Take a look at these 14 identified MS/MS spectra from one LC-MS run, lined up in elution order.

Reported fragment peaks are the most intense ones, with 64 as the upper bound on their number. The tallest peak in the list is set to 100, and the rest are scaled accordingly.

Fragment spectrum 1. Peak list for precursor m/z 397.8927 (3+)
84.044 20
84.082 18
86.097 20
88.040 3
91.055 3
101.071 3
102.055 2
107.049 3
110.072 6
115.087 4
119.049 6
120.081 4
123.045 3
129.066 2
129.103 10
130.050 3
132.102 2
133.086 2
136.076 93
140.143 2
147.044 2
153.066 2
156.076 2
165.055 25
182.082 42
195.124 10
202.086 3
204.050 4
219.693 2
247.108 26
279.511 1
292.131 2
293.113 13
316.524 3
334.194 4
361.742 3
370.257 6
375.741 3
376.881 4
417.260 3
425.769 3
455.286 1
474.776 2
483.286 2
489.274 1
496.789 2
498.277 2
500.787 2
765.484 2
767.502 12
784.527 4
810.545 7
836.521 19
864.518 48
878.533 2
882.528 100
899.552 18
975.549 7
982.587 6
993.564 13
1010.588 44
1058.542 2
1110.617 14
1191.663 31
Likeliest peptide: AARRKLADQY
Probability: 90%
Lower-ranked matches: none
Mods: none | Mass error: +3.6 ppm | Share of listed intensity explained: 67% | Cleavages seen: 4 of 9 | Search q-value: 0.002
Peaks accounted for:
y(1) 182.082
b(4) 455.286
b(7) 767.502
b(8) 882.528
b(9) 1010.588
y(2)-H2O 292.131
y(2)-NH3 293.113
b(7)-NH3++ 375.741
b(8)-H2O 864.518
b(9)-NH3 993.564
b(9)-H2O++ 496.789
a(2) 115.087
a(9) 982.587
p 1191.663
immonium Q-NH3 84.044
immonium K-NH3 84.082
immonium L/I 86.097
immonium D 88.040
immonium Q 101.071
immonium Y 136.076

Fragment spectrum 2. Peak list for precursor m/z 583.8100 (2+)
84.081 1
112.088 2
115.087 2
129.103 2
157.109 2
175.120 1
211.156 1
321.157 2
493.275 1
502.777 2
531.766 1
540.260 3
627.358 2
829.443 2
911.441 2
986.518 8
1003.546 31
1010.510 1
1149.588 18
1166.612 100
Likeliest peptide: RVNKEMARY
Probability: 90%
Lower-ranked matches: none
Mods: none | Mass error: +2.4 ppm | Share of listed intensity explained: 62% | Cleavages seen: 5 of 8 | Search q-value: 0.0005 | Taxon: Homo sapiens
Peaks accounted for:
y(4) 540.260
y(7) 911.441
y(8) 1010.510
b(5) 627.358
b(7) 829.443
b(8)++ 493.275
y(2)-NH3 321.157
p 1166.612
immonium K-NH3 84.081
immonium R-NH3 112.088

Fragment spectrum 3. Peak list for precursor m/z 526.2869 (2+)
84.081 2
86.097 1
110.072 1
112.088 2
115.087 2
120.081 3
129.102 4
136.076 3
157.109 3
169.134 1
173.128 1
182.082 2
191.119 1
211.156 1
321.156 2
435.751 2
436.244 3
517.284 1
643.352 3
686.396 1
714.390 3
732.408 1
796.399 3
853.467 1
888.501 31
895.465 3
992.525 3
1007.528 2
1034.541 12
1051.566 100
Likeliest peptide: RVDSKQRY
Probability: 90%
Lower-ranked matches: none
Mods: none | Mass error: +2.1 ppm | Share of listed intensity explained: 63% | Cleavages seen: 4 of 7 | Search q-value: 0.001 | Taxon: Homo sapiens
Peaks accounted for:
y(1) 182.082
y(6) 796.399
y(7) 895.465
b(6) 714.390
b(7)++ 435.751
y(2)-NH3 321.156
b(7)-NH3 853.467
a(6) 686.396
p-H2O++ 517.284
p 1051.566
immonium K-NH3 84.081
immonium R-NH3 112.088
immonium Y 136.076

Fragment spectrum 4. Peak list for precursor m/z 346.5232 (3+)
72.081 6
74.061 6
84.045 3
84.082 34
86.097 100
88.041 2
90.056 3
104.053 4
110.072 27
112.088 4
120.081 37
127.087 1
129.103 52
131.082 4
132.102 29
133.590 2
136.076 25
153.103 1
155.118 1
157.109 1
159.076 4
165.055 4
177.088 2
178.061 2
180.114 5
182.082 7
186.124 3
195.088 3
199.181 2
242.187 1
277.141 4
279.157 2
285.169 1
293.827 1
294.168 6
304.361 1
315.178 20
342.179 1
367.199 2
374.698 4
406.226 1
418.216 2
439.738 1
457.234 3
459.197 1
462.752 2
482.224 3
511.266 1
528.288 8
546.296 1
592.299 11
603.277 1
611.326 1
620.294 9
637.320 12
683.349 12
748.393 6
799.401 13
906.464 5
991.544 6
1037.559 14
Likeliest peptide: HRYYKSAL
Probability: 99%
Lower-ranked matches: none
Mods: none | Mass error: +2.3 ppm | Share of listed intensity explained: 55% | Cleavages seen: 6 of 7 | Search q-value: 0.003 | Taxon: Homo sapiens
Peaks accounted for:
y(1) 132.102
b(2) 294.168
b(3) 457.234
b(4) 620.294
b(5) 748.393
b(5)++ 374.698
b(6)++ 418.216
b(7) 906.464
b(2)-NH3 277.141
b(4)-NH3 603.277
a(4) 592.299
p 1037.559
internal SA-CO 131.082
internal SA 159.076
immonium K-NH3 84.082
immonium L/I 86.097
immonium H 110.072
immonium R-NH3 112.088
immonium Y 136.076

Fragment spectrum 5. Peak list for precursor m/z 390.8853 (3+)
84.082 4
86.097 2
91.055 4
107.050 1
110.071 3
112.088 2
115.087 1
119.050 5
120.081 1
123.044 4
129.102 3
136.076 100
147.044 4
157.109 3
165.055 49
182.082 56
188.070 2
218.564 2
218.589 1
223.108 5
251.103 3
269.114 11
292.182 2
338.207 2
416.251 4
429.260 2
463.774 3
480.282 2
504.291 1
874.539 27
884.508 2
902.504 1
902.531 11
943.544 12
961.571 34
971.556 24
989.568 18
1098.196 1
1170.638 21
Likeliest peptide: RSFKRVGASY
Probability: 90%
Lower-ranked matches: none
Mods: none | Mass error: +3.0 ppm | Share of listed intensity explained: 73% | Cleavages seen: 4 of 9 | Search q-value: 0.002 | Taxon: Homo sapiens
Peaks accounted for:
y(1) 182.082
y(2) 269.114
b(5)++ 338.207
b(7)++ 416.251
b(8) 902.531
b(9) 989.568
y(2)-H2O 251.103
b(9)-H2O 971.556
a(8) 874.539
a(9) 961.571
p 1170.638
immonium K-NH3 84.082
immonium R-NH3 112.088
immonium F 120.081
immonium Y 136.076

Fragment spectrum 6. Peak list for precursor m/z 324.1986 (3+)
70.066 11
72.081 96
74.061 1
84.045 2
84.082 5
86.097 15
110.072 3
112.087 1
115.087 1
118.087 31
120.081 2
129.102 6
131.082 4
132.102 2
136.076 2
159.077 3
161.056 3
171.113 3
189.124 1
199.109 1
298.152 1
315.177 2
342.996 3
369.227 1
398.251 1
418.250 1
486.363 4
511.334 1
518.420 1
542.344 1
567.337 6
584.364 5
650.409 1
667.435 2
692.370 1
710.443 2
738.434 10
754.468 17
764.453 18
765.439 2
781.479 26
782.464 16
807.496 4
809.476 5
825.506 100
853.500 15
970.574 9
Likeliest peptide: SARIRPTAV
Probability: 99%
Lower-ranked matches: none
Mods: none | Mass error: +2.1 ppm | Share of listed intensity explained: 78% | Cleavages seen: 5 of 8 | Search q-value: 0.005 | Taxon: Homo sapiens
Peaks accounted for:
y(1) 118.087
y(2) 189.124
b(2) 159.077
b(3) 315.177
b(5) 584.364
b(7) 782.464
b(8) 853.500
y(2)-H2O 171.113
b(3)-NH3 298.152
b(5)-NH3 567.337
b(7)-H2O 764.453
b(7)-NH3 765.439
b(8)-H2O++ 418.250
a(2) 131.082
a(7) 754.468
a(8) 825.506
internal PT 199.109
immonium P 70.066
immonium V 72.081
immonium T 74.061
immonium L/I 86.097
immonium R-NH3 112.087

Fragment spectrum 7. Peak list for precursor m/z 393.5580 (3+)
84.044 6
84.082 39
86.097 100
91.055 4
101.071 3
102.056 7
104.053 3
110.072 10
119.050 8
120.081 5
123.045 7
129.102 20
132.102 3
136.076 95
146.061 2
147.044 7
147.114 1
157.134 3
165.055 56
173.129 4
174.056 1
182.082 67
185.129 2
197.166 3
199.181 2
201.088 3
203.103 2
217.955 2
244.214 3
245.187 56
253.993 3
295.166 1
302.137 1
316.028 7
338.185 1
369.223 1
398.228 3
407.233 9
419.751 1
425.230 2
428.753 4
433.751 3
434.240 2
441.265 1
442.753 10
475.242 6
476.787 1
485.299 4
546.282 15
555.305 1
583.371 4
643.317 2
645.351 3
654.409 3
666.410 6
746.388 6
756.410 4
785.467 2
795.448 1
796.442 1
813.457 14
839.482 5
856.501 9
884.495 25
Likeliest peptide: KLRGQTEALY
Probability: 90%
Lower-ranked matches: none
Mods: none | Mass error: +5.6 ppm | Share of listed intensity explained: 61% | Cleavages seen: 4 of 9 | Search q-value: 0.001 | Taxon: Homo sapiens
Peaks accounted for:
y(1) 182.082
y(2) 295.166
b(5) 583.371
b(7) 813.457
b(7)++ 407.233
b(8) 884.495
b(8)++ 442.753
b(6)-H2O 666.410
b(7)-H2O 795.448
b(7)-NH3 796.442
b(7)-H2O++ 398.228
b(8)-H2O++ 433.751
b(8)-NH3++ 434.240
a(7) 785.467
a(8) 856.501
internal AL-CO 157.134
internal AL 185.129
internal EA 201.088
internal TEA 302.137
immonium E-H2O 84.044
immonium K-NH3 84.082
immonium L/I 86.097
immonium Q 101.071
immonium E 102.056
immonium Y 136.076

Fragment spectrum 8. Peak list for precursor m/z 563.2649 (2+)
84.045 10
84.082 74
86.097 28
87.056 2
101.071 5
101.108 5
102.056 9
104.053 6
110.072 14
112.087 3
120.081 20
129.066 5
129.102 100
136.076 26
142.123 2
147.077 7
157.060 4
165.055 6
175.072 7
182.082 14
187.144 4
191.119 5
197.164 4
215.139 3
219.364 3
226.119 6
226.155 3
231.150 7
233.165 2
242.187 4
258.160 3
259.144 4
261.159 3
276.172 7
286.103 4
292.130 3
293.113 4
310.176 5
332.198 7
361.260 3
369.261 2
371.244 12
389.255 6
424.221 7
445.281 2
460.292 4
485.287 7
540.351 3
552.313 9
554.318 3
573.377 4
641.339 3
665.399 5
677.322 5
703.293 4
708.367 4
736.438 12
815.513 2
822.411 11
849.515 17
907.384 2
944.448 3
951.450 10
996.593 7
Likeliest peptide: SSENERLQY
Probability: 99%
Lower-ranked matches: none
Mods: none | Mass error: +4.8 ppm | Share of listed intensity explained: 28% | Cleavages seen: 5 of 8 | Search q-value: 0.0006 | Taxon: Homo sapiens
Peaks accounted for:
y(1) 182.082
y(5) 708.367
y(6) 822.411
y(7) 951.450
b(2) 175.072
b(6) 703.293
b(8) 944.448
y(2)-H2O 292.130
y(2)-NH3 293.113
b(2)-H2O 157.060
b(3)-H2O 286.103
a(2) 147.077
immonium E-H2O 84.045
immonium L/I 86.097
immonium N 87.056
immonium Q 101.071
immonium E 102.056
immonium R-NH3 112.087
immonium Y 136.076
Further peaks fit a co-eluting peptide: KFIAIKNKY, 2+, precursor 562.85. Ions: b(2) 276.172, y(2) 310.176, b(3) 389.255, y(3) 424.221, b(4) 460.292, y(4) 552.313, b(5) 573.377, y(5) 665.399, y(6) 736.438, b(7) 815.513, y(7) 849.515, y(8) 996.593

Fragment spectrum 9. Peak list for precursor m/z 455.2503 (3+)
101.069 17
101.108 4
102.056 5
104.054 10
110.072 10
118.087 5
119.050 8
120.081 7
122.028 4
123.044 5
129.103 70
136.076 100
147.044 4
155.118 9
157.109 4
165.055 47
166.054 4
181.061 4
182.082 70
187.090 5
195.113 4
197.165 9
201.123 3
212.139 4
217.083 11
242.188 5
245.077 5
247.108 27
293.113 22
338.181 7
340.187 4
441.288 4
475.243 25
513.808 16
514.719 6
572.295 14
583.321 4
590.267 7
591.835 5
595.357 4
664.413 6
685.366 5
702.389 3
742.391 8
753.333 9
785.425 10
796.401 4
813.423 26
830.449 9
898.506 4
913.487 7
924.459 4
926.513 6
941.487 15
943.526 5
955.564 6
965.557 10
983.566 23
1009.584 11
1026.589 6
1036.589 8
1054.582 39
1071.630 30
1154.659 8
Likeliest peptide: KIQALDRGTAQY
Probability: 90%
Lower-ranked matches: none
Mods: none | Mass error: +2.6 ppm | Share of listed intensity explained: 31% | Cleavages seen: 4 of 11 | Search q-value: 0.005 | Taxon: Homo sapiens
Peaks accounted for:
y(1) 182.082
b(2) 242.188
b(4) 441.288
b(9) 983.566
b(11)++ 591.835
y(2)-NH3 293.113
b(4)-H2O++ 212.139
b(9)-H2O 965.557
b(10)-H2O 1036.589
b(11)-NH3++ 583.321
a(1) 101.108
immonium Y 136.076

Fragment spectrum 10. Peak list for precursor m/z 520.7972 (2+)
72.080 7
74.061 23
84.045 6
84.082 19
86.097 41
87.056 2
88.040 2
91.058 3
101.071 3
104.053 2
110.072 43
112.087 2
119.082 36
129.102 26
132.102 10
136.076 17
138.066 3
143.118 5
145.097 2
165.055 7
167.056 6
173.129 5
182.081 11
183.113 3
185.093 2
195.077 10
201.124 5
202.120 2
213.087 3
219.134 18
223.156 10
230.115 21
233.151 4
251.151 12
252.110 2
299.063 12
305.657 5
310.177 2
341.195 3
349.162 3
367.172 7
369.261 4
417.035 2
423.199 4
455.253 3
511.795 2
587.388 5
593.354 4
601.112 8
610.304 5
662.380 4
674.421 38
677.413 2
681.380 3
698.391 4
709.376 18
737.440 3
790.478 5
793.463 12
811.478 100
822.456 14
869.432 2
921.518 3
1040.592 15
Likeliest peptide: TQHSRVLSL
Probability: 99%
Lower-ranked matches: none
Mods: none | Mass error: +2.3 ppm | Share of listed intensity explained: 64% | Cleavages seen: 7 of 8 | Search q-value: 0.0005 | Taxon: Homo sapiens
Peaks accounted for:
y(1) 132.102
y(2) 219.134
y(5) 587.388
y(6) 674.421
y(7) 811.478
b(2) 230.115
b(3) 367.172
b(5) 610.304
b(5)++ 305.657
b(6) 709.376
b(7) 822.456
b(8)++ 455.253
y(2)-H2O 201.124
y(7)-H2O 793.463
y(8)-H2O 921.518
b(2)-NH3 213.087
b(3)-H2O 349.162
a(1) 74.061
a(2) 202.120
a(6) 681.380
p-H2O++ 511.795
p 1040.592
internal RVL 369.261
immonium V 72.080
immonium Q-NH3 84.045
immonium L/I 86.097
immonium Q 101.071
immonium H 110.072
immonium R-NH3 112.087

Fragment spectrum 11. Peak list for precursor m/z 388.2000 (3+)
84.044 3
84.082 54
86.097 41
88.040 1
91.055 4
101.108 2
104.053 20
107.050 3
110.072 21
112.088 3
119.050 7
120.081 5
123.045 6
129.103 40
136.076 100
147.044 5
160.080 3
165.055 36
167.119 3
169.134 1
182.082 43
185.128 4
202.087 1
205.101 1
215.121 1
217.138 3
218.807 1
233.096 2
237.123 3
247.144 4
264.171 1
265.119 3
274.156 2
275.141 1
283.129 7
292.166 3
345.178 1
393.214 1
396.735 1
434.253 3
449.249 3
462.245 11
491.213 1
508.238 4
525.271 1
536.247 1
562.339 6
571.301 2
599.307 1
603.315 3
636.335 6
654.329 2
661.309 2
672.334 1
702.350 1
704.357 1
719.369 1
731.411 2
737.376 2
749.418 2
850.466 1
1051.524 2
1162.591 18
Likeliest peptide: KYTDKIMTY
Probability: 99%
Lower-ranked matches: none
Mods: none | Mass error: +3.6 ppm | Share of listed intensity explained: 57% | Cleavages seen: 7 of 8 | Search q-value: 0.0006 | Taxon: Homo sapiens
Peaks accounted for:
y(1) 182.082
y(2) 283.129
b(2) 292.166
b(3) 393.214
b(4) 508.238
b(5) 636.335
b(6) 749.418
y(2)-H2O 265.119
b(2)-H2O 274.156
b(2)-NH3 275.141
b(4)-NH3 491.213
b(6)-H2O 731.411
a(1) 101.108
a(2) 264.171
internal MT-CO 205.101
internal MT 233.096
internal TDK 345.178
immonium K-NH3 84.082
immonium L/I 86.097
immonium D 88.040
immonium M 104.053
immonium Y 136.076

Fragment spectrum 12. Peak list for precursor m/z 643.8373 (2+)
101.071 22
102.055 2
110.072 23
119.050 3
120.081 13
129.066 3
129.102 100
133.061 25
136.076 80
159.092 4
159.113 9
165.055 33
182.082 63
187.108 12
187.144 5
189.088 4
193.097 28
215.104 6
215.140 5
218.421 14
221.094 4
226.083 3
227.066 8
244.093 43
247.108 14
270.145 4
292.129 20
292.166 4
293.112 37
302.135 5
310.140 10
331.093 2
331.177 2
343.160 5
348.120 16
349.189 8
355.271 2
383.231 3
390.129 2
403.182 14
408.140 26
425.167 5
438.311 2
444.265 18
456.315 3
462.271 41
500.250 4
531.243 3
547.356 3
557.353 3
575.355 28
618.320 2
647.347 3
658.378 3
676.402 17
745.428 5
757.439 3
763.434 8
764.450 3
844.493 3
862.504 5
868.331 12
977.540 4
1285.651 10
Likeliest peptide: GYKILTSVDQY
Probability: 99%
Lower-ranked matches: none
Mods: none | Mass error: +3.6 ppm | Share of listed intensity explained: 64% | Cleavages seen: 9 of 10 | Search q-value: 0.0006 | Taxon: Homo sapiens
Peaks accounted for:
y(1) 182.082
y(2) 310.140
y(3) 425.167
b(2) 221.094
b(3) 349.189
b(4) 462.271
b(5) 575.355
b(6) 676.402
b(7) 763.434
b(8) 862.504
b(9) 977.540
y(2)-H2O 292.129
y(2)-NH3 293.112
y(3)-NH3 408.140
b(3)-H2O 331.177
b(4)-H2O 444.265
b(5)-H2O 557.353
b(7)-H2O 745.428
b(8)-H2O 844.493
a(2) 193.097
internal SV-CO 159.113
internal SV 187.108
internal LT-CO 187.144
internal TS 189.088
internal VD 215.104
internal LT 215.140
internal DQ 244.093
internal YK 292.166
internal SVD 302.135
internal VDQ 343.160
internal KIL 355.271
internal TSVD 403.182
internal KILT 456.315
immonium Q 101.071
immonium Y 136.076

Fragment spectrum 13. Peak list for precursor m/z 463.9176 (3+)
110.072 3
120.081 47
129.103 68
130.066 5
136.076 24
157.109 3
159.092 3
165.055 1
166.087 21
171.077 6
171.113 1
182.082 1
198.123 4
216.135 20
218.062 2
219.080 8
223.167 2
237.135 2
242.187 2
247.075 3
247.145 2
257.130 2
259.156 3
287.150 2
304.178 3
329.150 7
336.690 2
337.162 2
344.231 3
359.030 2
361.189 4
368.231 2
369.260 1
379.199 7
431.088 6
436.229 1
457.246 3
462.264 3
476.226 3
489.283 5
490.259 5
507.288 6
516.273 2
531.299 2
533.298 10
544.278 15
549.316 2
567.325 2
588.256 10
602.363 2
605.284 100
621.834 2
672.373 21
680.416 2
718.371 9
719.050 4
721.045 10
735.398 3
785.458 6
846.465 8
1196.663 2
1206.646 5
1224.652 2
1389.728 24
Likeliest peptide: RFWDIKSKYF
Probability: 99%
Lower-ranked matches: none
Mods: none | Mass error: +4.9 ppm | Share of listed intensity explained: 67% | Cleavages seen: 8 of 9 | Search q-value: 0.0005 | Taxon: Homo sapiens
Peaks accounted for:
y(1) 166.087
y(2) 329.150
y(3) 457.246
y(4) 544.278
y(5) 672.373
y(5)++ 336.690
y(6) 785.458
b(2) 304.178
b(3) 490.259
b(4) 605.284
b(5) 718.371
b(6) 846.465
b(8)++ 531.299
b(9) 1224.652
b(2)-NH3 287.150
b(4)-NH3 588.256
b(9)-H2O 1206.646
a(3) 462.264
a(9) 1196.663
p 1389.728
internal KS-H2O 198.123
internal KS 216.135
internal IK 242.187
internal KSK 344.231
internal SKY-H2O 361.189
internal SKY 379.199
immonium F 120.081
immonium Y 136.076
immonium W 159.092

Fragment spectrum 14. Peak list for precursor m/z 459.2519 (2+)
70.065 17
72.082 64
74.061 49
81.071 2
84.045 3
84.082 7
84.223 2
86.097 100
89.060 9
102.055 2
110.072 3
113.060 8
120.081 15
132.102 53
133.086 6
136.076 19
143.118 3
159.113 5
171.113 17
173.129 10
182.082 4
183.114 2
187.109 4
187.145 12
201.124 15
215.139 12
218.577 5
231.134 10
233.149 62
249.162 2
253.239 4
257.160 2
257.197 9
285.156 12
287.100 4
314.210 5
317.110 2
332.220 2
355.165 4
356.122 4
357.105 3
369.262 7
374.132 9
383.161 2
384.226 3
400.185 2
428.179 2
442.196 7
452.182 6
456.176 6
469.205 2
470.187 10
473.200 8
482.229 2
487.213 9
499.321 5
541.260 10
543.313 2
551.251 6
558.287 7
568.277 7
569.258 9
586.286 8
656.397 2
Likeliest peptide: VSDNGIVTL
Probability: 95%
Lower-ranked matches: TANADIVTL [5%]
Mods: none | Mass error: +2.9 ppm | Share of listed intensity explained: 68% | Cleavages seen: 5 of 8 | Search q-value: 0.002 | Taxon: Homo sapiens
Peaks accounted for (best match):
y(1) 132.102
y(2) 233.149
y(3) 332.220
b(2) 187.109
b(5) 473.200
b(6) 586.286
y(2)-H2O 215.139
y(3)-H2O 314.210
b(5)-NH3 456.176
b(6)-H2O 568.277
b(6)-NH3 569.258
a(2) 159.113
a(6) 558.287
internal GI-CO 143.118
internal GI 171.113
internal VT-CO 173.129
internal VT-H2O 183.114
internal VT 201.124
internal NGI 285.156
internal DNG 287.100
internal SDN 317.110
internal SDNG 374.132
internal NGIV 384.226
internal DNGI 400.185
immonium V 72.082
immonium T 74.061
immonium L/I 86.097

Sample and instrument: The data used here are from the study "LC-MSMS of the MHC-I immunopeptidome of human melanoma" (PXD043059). The sample was obtained from Homo sapiens. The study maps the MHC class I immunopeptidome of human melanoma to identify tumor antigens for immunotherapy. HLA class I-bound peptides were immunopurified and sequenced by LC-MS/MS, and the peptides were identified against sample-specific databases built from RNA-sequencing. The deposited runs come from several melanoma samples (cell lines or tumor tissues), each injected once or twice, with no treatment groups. Digestion enzyme: none used. Instrument for these spectra: orbitrap.